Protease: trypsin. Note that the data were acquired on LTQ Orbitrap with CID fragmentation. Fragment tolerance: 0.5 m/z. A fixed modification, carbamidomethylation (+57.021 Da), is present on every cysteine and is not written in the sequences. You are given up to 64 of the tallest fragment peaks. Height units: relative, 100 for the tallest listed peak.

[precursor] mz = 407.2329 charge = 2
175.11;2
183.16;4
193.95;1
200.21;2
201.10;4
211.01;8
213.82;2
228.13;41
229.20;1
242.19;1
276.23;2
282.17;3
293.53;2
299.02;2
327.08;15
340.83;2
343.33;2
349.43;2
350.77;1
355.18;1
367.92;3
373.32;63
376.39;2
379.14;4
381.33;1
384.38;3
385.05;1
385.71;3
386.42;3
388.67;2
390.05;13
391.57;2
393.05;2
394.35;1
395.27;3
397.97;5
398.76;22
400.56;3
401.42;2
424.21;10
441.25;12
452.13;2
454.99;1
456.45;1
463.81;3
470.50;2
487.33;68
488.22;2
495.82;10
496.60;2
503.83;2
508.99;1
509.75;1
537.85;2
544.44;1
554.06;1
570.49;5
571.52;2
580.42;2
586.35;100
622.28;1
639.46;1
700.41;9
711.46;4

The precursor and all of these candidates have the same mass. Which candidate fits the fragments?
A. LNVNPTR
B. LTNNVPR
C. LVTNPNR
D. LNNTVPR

A fits best. The matched b and y ions number 13 for A, 4 for B, 5 for C and 7 for D.

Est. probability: 0.99
Matched peaks: y1 175.11, a2 200.21, b2 228.13, y2 276.23, b3 327.08, y3 373.32, b4-NH3 424.21, b4 441.25, y4 487.33, y4 iso1 488.22, y5 586.35, y6 700.41